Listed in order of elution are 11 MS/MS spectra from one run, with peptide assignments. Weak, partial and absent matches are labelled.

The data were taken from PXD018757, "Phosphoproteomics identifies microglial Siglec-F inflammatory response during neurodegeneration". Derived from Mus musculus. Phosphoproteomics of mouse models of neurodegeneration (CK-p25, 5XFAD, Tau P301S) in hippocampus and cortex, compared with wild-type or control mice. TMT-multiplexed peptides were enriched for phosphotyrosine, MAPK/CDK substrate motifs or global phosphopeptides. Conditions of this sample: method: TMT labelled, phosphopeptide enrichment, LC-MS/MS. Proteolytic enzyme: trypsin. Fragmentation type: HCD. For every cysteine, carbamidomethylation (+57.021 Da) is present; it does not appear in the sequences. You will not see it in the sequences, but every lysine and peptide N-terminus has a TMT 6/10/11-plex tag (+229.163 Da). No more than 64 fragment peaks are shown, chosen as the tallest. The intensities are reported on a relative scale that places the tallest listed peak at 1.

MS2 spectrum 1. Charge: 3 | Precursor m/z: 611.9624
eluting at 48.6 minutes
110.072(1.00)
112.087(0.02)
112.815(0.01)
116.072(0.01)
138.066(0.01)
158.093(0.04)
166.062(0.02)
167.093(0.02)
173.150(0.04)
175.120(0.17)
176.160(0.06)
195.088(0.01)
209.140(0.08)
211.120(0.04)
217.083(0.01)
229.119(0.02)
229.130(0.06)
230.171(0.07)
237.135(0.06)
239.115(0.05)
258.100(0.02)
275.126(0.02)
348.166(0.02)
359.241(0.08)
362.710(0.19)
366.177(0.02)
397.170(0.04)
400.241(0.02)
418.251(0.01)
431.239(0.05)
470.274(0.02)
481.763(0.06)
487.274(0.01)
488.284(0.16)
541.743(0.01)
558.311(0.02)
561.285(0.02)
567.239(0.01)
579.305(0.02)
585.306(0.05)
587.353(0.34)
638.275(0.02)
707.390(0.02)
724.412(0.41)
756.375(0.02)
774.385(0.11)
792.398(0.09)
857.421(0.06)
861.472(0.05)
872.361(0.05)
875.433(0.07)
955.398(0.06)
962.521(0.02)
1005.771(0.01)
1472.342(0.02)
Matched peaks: y1+ +R 175.120, y3+ +LA 359.241, y4+ +E 488.284, y5+ +V 587.353, y6+ +H 724.412, y6++ 362.710, y7+ +H 861.472, y7++ 431.239, y8+ +T 962.521, y8++ 481.763, b1+ +S(ph) 397.170, b6+ 872.361, y1-NH3+ 158.093, y2-NH3+ 229.130, y4-H2O+ 470.274, y6-NH3+ 707.390, b2-H3PO4+ 400.241, b3-H3PO4+ 487.274, b3-H2O+ 567.239, b4-H3PO4+ 558.311, b4-H2O+ 638.275, b6-H3PO4+ 774.385, b7-H3PO4+ 875.433, b7-H2O+ 955.398, p-H3PO4+++ 579.305, HV-CO internal 209.140, TH-CO internal 211.120, TD internal 217.083, VE internal 229.119, HV internal 237.135, TH internal 239.115, HH internal 275.126, HVE-H2O internal 348.166, HVE internal 366.177, Imm-H 110.072, Imm-R-NH3 112.087, whole tag 230.171
Ranking:
1) S(ph)TSATDTHHVELAR [75%]
2) STS(ph)ATDTHHVELAR [20%]
Protein match: Branched-chain alpha-ketoacid dehydrogenase kinase (Bckdk, O55028); Protein positions: 31-44

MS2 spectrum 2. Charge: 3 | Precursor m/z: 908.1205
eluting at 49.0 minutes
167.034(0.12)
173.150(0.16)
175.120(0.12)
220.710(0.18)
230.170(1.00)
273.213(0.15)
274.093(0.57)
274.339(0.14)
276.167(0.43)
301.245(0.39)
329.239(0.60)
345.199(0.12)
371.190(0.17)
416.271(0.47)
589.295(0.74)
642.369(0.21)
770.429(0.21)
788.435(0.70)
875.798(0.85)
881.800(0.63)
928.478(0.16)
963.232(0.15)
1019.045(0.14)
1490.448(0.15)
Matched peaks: y1+ +R 175.120, y2+ +T 276.167, y5+ +PSE 589.295, b1+ +V 329.239, b2+ +S 416.271, b4+ +PE 642.369, b5+ +Q 770.429, a1+ 301.245, whole tag 230.170
Ranking:
1) VSPEQPQDQQKTQT(ph)PSETR [75%]
2) VSPEQPQDQQKT(ph)QTPSETR [10%]
Protein match: Protein piccolo (Pclo, Q9QYX7); Protein positions: 1377-1395

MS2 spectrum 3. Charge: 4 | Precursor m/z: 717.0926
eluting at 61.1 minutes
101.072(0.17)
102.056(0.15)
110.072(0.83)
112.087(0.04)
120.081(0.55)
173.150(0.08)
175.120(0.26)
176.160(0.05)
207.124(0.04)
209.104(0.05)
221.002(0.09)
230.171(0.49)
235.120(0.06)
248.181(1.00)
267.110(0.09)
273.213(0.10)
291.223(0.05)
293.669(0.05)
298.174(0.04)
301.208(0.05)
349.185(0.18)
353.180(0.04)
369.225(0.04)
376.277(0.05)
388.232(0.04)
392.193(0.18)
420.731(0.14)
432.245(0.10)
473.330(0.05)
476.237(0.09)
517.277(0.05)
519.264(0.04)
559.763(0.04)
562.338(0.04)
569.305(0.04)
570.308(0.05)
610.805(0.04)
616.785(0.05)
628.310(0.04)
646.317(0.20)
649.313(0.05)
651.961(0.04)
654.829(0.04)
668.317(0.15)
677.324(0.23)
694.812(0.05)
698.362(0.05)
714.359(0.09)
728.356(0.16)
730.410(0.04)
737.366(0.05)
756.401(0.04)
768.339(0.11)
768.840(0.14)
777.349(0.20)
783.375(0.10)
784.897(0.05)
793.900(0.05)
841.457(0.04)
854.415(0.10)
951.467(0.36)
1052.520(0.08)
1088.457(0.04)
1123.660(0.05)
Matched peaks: y1+ +R 175.120, y3+ +NV 388.232, y4+ +E 517.277, y5+ +E 646.317, y6+ +H 783.375, y6++ 392.193, y7+ +A 854.415, y8+ +P 951.467, y8++ 476.237, y9+ +T 1052.520, b12++ 777.349, y5-H2O+ 628.310, b6-H3PO4++ 420.731, b8-H2O++ 559.763, b9-H2O++ 616.785, b12-H3PO4++ 728.356, b12-H2O++ 768.339, b12-NH3++ 768.840, b13-H3PO4++ 784.897, AH internal 209.104, HE internal 267.110, Imm-E 102.056, Imm-H 110.072, Imm-R-NH3 112.087, Imm-F 120.081, whole tag 230.171
Ranking:
1) NSSPRS(ph)PTNSSEIFTPAHEENVR [55%]
2) NSS(ph)PRSPTNSSEIFTPAHEENVR [20%]
3) NS(ph)SPRSPTNSSEIFTPAHEENVR [20%]
Protein match: Mapk-regulated corepressor-interacting protein 1 (Mcrip1, Q3UGS4); Protein positions: 16-38

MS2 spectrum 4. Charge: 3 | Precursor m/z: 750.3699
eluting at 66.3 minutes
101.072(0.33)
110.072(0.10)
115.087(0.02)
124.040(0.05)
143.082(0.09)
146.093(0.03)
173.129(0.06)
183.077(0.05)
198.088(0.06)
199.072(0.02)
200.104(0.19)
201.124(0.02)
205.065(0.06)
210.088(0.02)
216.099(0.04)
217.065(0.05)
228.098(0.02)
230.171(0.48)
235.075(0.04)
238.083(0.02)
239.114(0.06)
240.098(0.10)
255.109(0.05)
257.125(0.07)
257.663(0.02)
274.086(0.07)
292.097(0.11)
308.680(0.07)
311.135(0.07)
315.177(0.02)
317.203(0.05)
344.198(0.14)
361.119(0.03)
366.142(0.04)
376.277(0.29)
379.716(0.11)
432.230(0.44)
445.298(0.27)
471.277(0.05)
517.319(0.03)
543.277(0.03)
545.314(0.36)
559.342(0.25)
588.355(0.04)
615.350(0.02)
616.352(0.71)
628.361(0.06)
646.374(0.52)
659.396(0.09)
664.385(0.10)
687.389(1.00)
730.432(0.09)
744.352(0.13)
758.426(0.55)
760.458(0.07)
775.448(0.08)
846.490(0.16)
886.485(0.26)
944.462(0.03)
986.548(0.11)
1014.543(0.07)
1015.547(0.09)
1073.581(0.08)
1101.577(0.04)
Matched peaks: y1+ +K 376.277, y2+ +S(ph) 543.277, y4+ +SN 744.352, y6+ +SL 944.462, b1+ +S 317.203, b2+ +D 432.230, b3+ +I 545.314, b4+ +A 616.352, b5+ +A 687.389, b6+ +A 758.426, b7+ +Q 886.485, b8+ +Q 1014.543, b9+ +S 1101.577, y2-H3PO4+ 445.298, y3-H3PO4+ 559.342, y4-H3PO4+ 646.374, y6-H3PO4+ 846.490, a3+ 517.319, a4+ 588.355, a5+ 659.396, a6+ 730.432, a8+ 986.548, a9+ 1073.581, AA-CO internal 115.087, AA internal 143.082, SL-CO internal 173.129, QS-H2O internal 198.088, AQ internal 200.104, SL internal 201.124, GM(ox) internal 205.065, QS internal 216.099, M(ox)S-H2O internal 217.065, M(ox)S internal 235.075, QQ internal 257.125, SGM(ox)-H2O internal 274.086, SGM(ox) internal 292.097, Imm-Q 101.072, whole tag 230.171, b8+ isotope 1015.547
Ranking:
1) SDIAAAQQSGM(ox)SLSNS(ph)K [99%]
Calculated mass: 2248.0812 Da; Precursor mass error: +3.0 ppm; Protein match: Septin 8 (Septin8, B1AQZ0); Protein positions: 431-447; Order taken from the database: G10-M11, S12-L13, S14-N15

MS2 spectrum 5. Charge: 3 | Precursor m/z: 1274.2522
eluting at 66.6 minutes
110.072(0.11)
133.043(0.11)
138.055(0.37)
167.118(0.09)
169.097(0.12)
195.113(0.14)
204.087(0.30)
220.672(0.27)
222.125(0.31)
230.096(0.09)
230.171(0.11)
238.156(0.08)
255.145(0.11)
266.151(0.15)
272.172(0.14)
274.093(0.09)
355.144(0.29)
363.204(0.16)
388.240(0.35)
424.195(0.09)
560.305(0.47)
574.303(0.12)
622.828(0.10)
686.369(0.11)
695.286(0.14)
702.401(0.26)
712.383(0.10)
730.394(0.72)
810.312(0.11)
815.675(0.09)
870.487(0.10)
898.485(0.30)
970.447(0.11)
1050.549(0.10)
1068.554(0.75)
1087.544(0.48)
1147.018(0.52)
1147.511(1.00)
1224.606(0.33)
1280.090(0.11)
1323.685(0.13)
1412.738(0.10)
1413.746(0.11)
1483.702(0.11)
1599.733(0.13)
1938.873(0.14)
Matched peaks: y2+ +PR 272.172, y12+ 1087.544, y13+ +H 1224.606, y14+ +V 1323.685, y15+ +C 1483.702, y19+ 1938.873, y22++ +PPC 1147.018, b2+ +GT 388.240, b6+ 730.394, b8+ +PA 898.485, y2-NH3+ 255.145, b6-H2O+ 712.383, b10-H3PO4+ 1068.554, a6+ 702.401, a8+ 870.487, PP-CO internal 167.118, PA internal 169.097, PP internal 195.113, PPA internal 266.151, PPC internal 355.144, PPPA internal 363.204, PPCPQD internal 695.286, Imm-H 110.072, Imm-C(cam) 133.043, whole tag 230.171, y22++ isotope 1147.511
Ranking:
1) GTPSGTPATS(ph)PPPAPPCPQDDCVHGSAAQASATAPR [80%]
2) GTPSGTPAT(ph)SPPPAPPCPQDDCVHGSAAQASATAPR [10%]
Protein match: Hamartin (Tsc1, Q9EP53); Protein positions: 385-420

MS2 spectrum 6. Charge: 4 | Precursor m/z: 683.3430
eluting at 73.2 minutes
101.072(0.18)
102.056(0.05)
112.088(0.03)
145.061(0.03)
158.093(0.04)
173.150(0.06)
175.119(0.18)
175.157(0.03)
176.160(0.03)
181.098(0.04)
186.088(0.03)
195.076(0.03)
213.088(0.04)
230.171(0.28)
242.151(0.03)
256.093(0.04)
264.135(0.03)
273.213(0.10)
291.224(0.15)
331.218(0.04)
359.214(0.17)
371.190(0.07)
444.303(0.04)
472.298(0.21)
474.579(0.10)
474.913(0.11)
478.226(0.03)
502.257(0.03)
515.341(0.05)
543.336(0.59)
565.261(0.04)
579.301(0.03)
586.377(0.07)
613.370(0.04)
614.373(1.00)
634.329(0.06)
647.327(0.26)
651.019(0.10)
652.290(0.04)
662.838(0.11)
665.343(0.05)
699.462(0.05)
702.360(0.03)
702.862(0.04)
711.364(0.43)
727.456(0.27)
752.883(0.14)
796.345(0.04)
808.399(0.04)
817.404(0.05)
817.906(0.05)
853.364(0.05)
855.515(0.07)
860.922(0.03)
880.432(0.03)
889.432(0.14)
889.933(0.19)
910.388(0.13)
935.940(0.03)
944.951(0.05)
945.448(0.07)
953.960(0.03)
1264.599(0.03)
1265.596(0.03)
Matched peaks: y1+ +R 175.119, y4+ +SSE 478.226, y5+ +S 565.261, y6+ +S 652.290, y8+ +GS 796.345, y9+ +G 853.364, y10+ +G 910.388, y11++ +K 634.329, y12++ +G 662.838, y13++ +P 711.364, y13+++ 474.579, b1+ +E 359.214, b2+ +L 472.298, b3+ +A 543.336, b4+ +A 614.373, b5+ +L 727.456, b6+ +Q 855.515, y1-NH3+ 158.093, y13-H2O++ 702.360, y14-H3PO4++ 752.883, y15-H3PO4++ 817.404, y16-H3PO4++ 860.922, y17-H3PO4++ 889.432, a1+ 331.218, a2+ 444.303, a3+ 515.341, a4+ 586.377, a5+ 699.462, GS internal 145.061, QG internal 186.088, LQ internal 242.151, Imm-Q 101.072, Imm-E 102.056, Imm-R-NH3 112.088, whole tag 230.171, y13+++ isotope 474.913, y13-H2O++ isotope 702.862, y15-H3PO4++ isotope 817.906, y17-H3PO4++ isotope 889.933
Ranking:
1) ELAALQGSET(ph)PGKGGGSSSSSER [98%]
Calculated mass: 2729.3275 Da; Precursor mass error: +5.6 ppm; Protein match: Muscarinic acetylcholine receptor M1 (Chrm1, P12657); Protein positions: 221-243; Order taken from the database: G7-T10, G16-S17, S20-E22

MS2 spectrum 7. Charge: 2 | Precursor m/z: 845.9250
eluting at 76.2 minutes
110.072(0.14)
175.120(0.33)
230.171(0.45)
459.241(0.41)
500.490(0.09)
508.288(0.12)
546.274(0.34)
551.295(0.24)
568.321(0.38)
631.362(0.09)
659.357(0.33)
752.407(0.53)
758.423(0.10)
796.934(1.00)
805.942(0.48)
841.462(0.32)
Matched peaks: y1+ +R 175.120, y5+ 568.321, y7+ +PS 752.407, b2+ +ND 459.241, b3+ +S 546.274, b4+ +I 659.357, b5+ +V 758.423, y5-NH3+ 551.295, b6-H3PO4+ 841.462, a4+ 631.362, p-H3PO4++ 796.934, whole tag 230.171
Ranking:
1) NDSIVT(ph)PSPPQAR [98%]
Calculated mass: 1689.8290 Da; Precursor mass error: +3.8 ppm; Protein match: Mitochondrial fission factor (Mff, Q6PCP5); Protein positions: 144-156; Order taken from the database: N1-D2, P7-S8, P9-A12

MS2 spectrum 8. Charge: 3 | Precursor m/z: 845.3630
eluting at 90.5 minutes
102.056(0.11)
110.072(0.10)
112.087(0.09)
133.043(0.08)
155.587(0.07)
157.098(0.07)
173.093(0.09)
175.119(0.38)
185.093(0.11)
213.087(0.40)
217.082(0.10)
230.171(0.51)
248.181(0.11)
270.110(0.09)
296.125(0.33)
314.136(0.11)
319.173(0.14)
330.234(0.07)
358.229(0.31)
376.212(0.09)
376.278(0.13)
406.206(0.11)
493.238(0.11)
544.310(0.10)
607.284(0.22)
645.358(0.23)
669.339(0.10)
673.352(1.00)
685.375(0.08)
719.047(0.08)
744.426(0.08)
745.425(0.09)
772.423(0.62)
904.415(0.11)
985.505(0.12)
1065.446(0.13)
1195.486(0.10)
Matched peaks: y1+ +R 175.119, y3+ +SG 319.173, y4+ +S 406.206, y5+ +S 493.238, y6+ +N 607.284, b1+ +Q 358.229, b2+ +W 544.310, b3+ +E 673.352, b4+ +V 772.423, y9-H3PO4+ 904.415, a1+ 330.234, a3+ 645.358, a4+ 744.426, TA internal 173.093, PD-CO internal 185.093, PD internal 213.087, DT internal 217.082, PDT-H2O internal 296.125, PDT internal 314.136, Imm-E 102.056, Imm-R-NH3 112.087, Imm-C(cam) 133.043, whole tag 230.171
Ranking:
1) QWEVPDTASECDS(ph)LNSSSGR [75%]
2) QWEVPDT(ph)ASECDSLNSSSGR [10%]
3) QWEVPDTAS(ph)ECDSLNSSSGR [10%]
Protein match: Stromal interaction molecule 2 (Stim2, P83093); Protein positions: 587-606

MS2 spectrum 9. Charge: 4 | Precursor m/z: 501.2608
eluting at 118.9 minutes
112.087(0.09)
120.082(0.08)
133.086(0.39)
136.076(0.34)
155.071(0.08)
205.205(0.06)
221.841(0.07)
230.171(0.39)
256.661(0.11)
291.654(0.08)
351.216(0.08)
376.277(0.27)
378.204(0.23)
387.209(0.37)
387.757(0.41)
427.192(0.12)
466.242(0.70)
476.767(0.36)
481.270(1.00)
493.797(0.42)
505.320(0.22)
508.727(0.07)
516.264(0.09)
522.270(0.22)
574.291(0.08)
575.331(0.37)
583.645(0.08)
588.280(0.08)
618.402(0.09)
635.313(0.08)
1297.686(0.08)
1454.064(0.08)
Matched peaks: y1+ +K 376.277, y2+ +E 505.320, y3+ +L 618.402, y4++ +R 387.757, y6++ +PD 493.797, y7++ +Y 575.331, b5++ 427.192, b6++ +Y 508.727, b3-H3PO4++ 256.661, b5-H3PO4++ 378.204, p-H3PO4++++ 476.767, Imm-R-NH3 112.087, Imm-Y 136.076, whole tag 230.171
Ranking:
1) GRS(ph)QDYPDRLEK [98%]
Calculated mass: 2001.0086 Da; Precursor mass error: +2.7 ppm; Protein match: Regulating synaptic membrane exocytosis protein 1 (Rims1, Q99NE5); Protein positions: 344-355; Order taken from the database: G1-D5, P7-D8

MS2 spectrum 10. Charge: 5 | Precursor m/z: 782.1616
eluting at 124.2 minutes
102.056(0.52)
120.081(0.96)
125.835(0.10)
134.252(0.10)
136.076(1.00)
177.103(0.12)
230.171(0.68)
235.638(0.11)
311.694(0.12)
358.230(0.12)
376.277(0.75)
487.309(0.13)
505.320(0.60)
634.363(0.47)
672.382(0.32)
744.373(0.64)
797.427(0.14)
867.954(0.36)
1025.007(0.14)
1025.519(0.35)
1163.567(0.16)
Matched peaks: y1+ +K 376.277, y2+ +E 505.320, y3+ +E 634.363, y4+ +Y 797.427, b1+ +Q 358.230, b5+ 744.373, b8++ +IEK 672.382, b11++ +FED 867.954, b15++ 1025.007, y2-H2O+ 487.309, Imm-E 102.056, Imm-F 120.081, Imm-Y 136.076, whole tag 230.171
Ranking:
1) QGVDDIEKFEDEGAGFEESS(ph)ETGDYEEK [30%]
2) QGVDDIEKFEDEGAGFEES(ph)SETGDYEEK [30%]
3) QGVDDIEKFEDEGAGFEESSET(ph)GDYEEK [25%]
Protein match: Microtubule-associated protein 1B (Map1b, P14873); Protein positions: 915-942

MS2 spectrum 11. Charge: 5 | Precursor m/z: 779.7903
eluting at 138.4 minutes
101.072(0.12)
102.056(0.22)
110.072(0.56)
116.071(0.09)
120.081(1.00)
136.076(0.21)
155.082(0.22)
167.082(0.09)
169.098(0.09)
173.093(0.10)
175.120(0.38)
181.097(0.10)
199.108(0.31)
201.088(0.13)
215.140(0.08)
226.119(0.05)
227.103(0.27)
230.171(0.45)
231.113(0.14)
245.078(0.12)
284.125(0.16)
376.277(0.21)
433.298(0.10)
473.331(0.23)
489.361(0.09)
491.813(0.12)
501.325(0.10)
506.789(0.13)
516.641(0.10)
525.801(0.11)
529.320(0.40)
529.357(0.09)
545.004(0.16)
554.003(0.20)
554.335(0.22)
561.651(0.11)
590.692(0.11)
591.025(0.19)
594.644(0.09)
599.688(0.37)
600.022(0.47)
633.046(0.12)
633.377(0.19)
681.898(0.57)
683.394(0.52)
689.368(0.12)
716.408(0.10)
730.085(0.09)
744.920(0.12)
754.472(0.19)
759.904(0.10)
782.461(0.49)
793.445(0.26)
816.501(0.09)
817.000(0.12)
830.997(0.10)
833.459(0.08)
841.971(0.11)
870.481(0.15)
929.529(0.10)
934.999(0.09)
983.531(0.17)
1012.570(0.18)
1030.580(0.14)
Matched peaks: y1+ +R 175.120, y8++ 491.813, y11++ +GPE 633.377, y12++ +P 681.898, b3+ +GLE 529.320, b5+ +PG 683.394, b6+ +V 782.461, b7+ +F 929.529, b8+ +T 1030.580, y13-H3PO4++ 716.408, y14-H3PO4++ 744.920, y15-H3PO4++ 793.445, y16-H3PO4++ 841.971, y17-H3PO4++ 870.481, y18-H3PO4++ 934.999, y19-H3PO4++ 983.531, b8-H2O+ 1012.570, a3+ 501.325, a6+ 754.472, PG internal 155.082, AE-CO internal 173.093, EP-CO internal 199.108, AE internal 201.088, TL internal 215.140, PQ internal 226.119, EP internal 227.103, ED internal 245.078, EPG internal 284.125, Imm-Q 101.072, Imm-E 102.056, Imm-F 120.081, whole tag 230.171
Ranking:
1) GLEPGVFTLAEEDDEPEGPPGS(ph)PGPEPQTVLLRR [90%]
Calculated mass: 3893.8927 Da; Precursor mass error: +5.7 ppm; Protein match: Anoctamin-8 (Ano8, Q6PB70); Protein positions: 644-677; Order taken from the database: G1-E3, P4-G5, L9-S22, G24-E26, P27-R33